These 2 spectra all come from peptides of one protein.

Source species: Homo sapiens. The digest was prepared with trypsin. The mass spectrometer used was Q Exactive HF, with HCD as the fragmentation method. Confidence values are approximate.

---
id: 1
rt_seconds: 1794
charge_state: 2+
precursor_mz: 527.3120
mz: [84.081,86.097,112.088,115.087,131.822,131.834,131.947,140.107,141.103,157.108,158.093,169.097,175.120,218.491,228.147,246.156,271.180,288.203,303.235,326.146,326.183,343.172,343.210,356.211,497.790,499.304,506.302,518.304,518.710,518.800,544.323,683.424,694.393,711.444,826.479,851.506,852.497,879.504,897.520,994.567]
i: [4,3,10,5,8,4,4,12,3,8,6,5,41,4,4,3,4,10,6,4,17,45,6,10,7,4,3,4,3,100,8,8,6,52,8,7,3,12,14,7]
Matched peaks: y1+ +R at 175.120, y2+ +A at 246.156, y3+ +P at 343.210, y5+ +K[Propionyl]K[Propionyl] at 711.444, y6+ +D at 826.479, y7+ +A at 897.520, b2+ +RA at 228.147, b3+ +D at 343.172, b5++ +K[Propionyl]K[Propionyl] at 356.211, b7+ +PA at 879.504, y1-H2O+ at 157.108, y1-NH3+ at 158.093, y3-NH3+ at 326.183, b3-NH3+ at 326.146, b5-NH3+ at 694.393, a7+ at 851.506, precursor-H2O++ at 518.304, precursor-NH3++ at 518.800, internal PA-CO at 141.103, internal PA at 169.097, immonium R-NH3 at 112.088
Putative IDs:
- RADK[Propionyl]K[Propionyl]PAR [good]

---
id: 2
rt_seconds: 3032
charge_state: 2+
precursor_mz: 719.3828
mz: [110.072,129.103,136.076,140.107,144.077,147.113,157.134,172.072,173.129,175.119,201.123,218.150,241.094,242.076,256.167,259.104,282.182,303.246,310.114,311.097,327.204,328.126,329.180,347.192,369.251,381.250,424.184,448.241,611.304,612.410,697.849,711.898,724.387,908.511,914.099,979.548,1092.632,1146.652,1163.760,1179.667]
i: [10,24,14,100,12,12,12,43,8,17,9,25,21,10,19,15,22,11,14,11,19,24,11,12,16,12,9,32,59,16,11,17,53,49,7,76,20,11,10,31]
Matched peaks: y1+ +K at 147.113, y2+ +A at 218.150, y3+ +E at 347.192, y4+ +T at 448.241, y5+ +Y at 611.304, y6+ +I at 724.387, y7+ +K[Propionyl] at 908.511, y8+ +A at 979.548, y9+ +L at 1092.632, y10+ +S at 1179.667, b2+ +NG at 172.072, b3+ +S at 259.104, y1-H2O+ at 129.103, y2-NH3+ at 201.123, y3-H2O+ at 329.180, b3-H2O+ at 241.094, b3-NH3+ at 242.076, b4-H2O+ at 328.126, a2+ at 144.077, internal AK[Propionyl] at 256.167, internal LAK[Propionyl] at 369.251, immonium Y at 136.076
Putative IDs:
- NGSSLAK[Propionyl]IYTEAK [good]

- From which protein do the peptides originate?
  Histone H1.10 (H1-10, Q92522).

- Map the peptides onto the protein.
  NGSSLAKIYTEAK (63-75), RADKKPAR (156-163).

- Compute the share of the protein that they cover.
  The protein has 213 residues and they cover 21 of them (10%).